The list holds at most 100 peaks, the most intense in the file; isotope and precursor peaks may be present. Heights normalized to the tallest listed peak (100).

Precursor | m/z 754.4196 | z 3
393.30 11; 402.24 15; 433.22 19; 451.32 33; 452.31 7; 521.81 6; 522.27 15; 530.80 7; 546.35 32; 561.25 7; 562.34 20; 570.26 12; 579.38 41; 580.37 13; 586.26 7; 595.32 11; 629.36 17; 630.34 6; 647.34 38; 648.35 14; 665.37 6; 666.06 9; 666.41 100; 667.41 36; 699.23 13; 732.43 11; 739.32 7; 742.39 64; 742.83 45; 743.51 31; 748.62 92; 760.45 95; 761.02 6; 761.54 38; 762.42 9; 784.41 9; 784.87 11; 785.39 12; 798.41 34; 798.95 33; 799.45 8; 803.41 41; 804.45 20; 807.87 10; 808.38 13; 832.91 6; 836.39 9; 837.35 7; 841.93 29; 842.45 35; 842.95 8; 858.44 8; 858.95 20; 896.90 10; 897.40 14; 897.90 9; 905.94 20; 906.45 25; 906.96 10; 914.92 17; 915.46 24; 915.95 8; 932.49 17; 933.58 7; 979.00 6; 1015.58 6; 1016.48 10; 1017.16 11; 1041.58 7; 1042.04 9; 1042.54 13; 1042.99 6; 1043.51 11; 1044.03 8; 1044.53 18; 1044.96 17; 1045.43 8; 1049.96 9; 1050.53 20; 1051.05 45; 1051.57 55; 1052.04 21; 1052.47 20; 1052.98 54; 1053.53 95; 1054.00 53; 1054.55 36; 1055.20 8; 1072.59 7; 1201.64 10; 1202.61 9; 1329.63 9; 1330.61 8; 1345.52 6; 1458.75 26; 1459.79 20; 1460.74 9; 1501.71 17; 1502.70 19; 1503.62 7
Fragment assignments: y1 +K[TMTpro] = 451.32, y2 +Q = 579.38, y3 +S = 666.41, y4 +H = 803.41, y4++ = 402.24, y5 +E = 932.49, y6++ +Q = 530.80, y7++ +E = 595.32, y10 +PSQ = 1501.71, y11++ +I = 808.38, y12++ +T = 858.44, y13++ +I = 914.92, b1 +[TMTpro]-Q = 433.22, b2 +I = 546.35, b3 +T = 647.34, b4 +I = 760.45, b7 +PSQ = 1072.59, b8 +E = 1201.64, b9 +Q = 1329.63, b9++ = 665.37, b10 +E = 1458.75, b11++ +H = 798.41, b12++ +S = 841.93, y2-NH3 = 562.34, y6-H2O = 1042.54, y7-H2O++ = 586.26, b3-H2O = 629.36, b12-H2O++ = 832.91, a4 = 732.43, b4-H2O or y10-H2O++ = 742.39, b13++ or y13-H2O++ = 905.94, p-H2O+++ = 748.62, y1 M+1 = 452.31, y2 M+1 = 580.37, y3 M+1 = 667.41, y4 M+1 = 804.45, y5 M+1 = 933.58, b8 M+1 = 1202.61, b9 M+1 = 1330.61, b10 M+1 = 1459.79, y10 M+1 = 1502.70
Putative peptide: [TMTpro]-QITIPSQEQEHSQK[TMTpro] - near certain
Chemical formula: C85[13C]14H163N23[15N]4O32
Monoisotopic mass: 2260.2309 Da
Intensity explained: 49%
Bond coverage: 11 of 13
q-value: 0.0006
Observed mass: 2260.237 Da
Order not shown by the fragments: P5-Q7

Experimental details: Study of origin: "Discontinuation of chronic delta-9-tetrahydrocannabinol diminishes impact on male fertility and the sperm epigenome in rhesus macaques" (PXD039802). Taxon: Macaca mulatta. Sample conditions: run type: fraction series; material: seminal fluid; mixed conditions: pre-THC, moderate THC, heavy THC and post-discontinuation samples plus pooled reference. The digestion used trypsin. Mass spectrometer: Orbitrap Fusion. MS2 resolution: low (0.5 m/z tolerance).